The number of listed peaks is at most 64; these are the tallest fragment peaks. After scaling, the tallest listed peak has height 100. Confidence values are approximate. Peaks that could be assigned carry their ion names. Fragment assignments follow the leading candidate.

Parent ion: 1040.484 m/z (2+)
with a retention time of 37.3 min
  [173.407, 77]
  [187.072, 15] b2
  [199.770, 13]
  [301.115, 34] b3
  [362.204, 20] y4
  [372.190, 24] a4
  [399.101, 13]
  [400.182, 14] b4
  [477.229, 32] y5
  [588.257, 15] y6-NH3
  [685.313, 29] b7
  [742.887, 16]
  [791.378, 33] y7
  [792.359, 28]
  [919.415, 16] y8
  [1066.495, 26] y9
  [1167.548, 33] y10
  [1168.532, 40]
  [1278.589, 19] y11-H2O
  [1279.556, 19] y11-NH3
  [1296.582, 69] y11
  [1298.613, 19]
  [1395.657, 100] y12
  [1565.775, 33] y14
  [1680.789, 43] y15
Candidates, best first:
* GENVDGIVQ(+0.98)TFQWQN(+0.98)GGTK (80%)
Neutral mass: 2078.953 Da

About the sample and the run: Taxonomy: Ferrimicrobium acidiphilum DSM 19497. Proteolysis was carried out with trypsin. Measured on Orbitrap Fusion (HCD).